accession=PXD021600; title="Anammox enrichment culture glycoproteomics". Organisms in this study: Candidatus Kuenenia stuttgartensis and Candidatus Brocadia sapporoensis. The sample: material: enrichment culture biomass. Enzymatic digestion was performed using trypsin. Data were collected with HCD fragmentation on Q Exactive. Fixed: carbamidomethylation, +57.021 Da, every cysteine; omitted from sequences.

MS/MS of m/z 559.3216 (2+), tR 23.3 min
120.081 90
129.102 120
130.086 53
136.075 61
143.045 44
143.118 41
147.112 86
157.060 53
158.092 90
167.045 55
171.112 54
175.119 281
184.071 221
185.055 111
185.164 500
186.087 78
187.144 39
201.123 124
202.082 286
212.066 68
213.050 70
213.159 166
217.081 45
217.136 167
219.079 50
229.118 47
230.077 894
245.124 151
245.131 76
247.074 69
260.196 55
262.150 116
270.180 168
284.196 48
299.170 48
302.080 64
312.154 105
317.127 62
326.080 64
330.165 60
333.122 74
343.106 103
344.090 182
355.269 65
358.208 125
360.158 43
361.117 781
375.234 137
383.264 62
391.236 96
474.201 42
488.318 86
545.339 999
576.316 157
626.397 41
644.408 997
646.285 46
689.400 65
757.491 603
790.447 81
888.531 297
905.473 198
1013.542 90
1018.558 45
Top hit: VLDTLGQMLK, 90%
PTMs: none | Molecular formula: C49H88N12O15S | Theoretical neutral mass: 1116.6213 Da | Mass error: +6.6 ppm | Explained intensity: 16% | Bond coverage: 8 of 9 | Protein match: superoxide dismutase (sod, Q1PY88) | Neutral mass: 1116.629 Da
Peak labels:
y1	147.112
y2	260.196
y3	391.236
y5	576.316
y6	689.400
y7	790.447
y8	905.473
y9	1018.558
b2	213.159
y1-H2O	129.102
y1-NH3	130.086
a2	185.164
Another precursor seems to contribute: NDMLVGIISR [z=2] - y1 175.119, b2 230.077, y2 262.150, b3 361.117, y3 375.234, b4 474.201, y4 488.318, y5 545.339, y6 644.408, y7 757.491, y8 888.531